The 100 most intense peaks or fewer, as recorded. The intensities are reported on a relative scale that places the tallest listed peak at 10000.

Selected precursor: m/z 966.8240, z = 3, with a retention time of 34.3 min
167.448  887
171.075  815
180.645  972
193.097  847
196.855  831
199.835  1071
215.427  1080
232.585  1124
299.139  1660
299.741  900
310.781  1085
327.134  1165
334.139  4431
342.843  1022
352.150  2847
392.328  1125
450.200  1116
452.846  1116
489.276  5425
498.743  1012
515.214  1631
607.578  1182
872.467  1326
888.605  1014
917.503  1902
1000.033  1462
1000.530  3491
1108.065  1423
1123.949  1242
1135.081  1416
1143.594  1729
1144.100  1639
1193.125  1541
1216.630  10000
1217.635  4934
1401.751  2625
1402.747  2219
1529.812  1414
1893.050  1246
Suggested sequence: STYYVANTPASTLQGKPAMVITDGKER
ID confidence: highly likely, 90%
Modifications: none; Elemental formula: C126H204N34O42S; Precursor mass error: -3.2 ppm; Backbone bonds with an ion: 9 of 26; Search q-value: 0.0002; Protein match: SusC-like TonB-dependent receptor (Fjoh_0185, A5FNK1); Position in protein: 489-515; Order not fixed by the main ion series: S1-Y3, V5-T8, P9-S11, T12-L13, G15-K16, P17-M19, V20-D23, G24-R27
Assignments:
b2-H2O 171.08
internal YY-CO 299.14
internal YY 327.13
b3-H2O 334.14
b3 352.15
y4 489.28
b4 515.21
y16(2+) 872.47
y8 917.50
y19(2+) 1000.03
y11 1216.63
y11+i 1217.64
y13 1401.75
y13+i 1402.75
y14 1529.81

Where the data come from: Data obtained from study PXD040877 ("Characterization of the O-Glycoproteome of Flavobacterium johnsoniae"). The sample is from Flavobacterium johnsoniae UW101. Conditions of this sample: strain: UW101; extract: SDS-PAGE gel bands, trypsin digest. The digestion used trypsin. What were the spectra measured on? Orbitrap Fusion Lumos.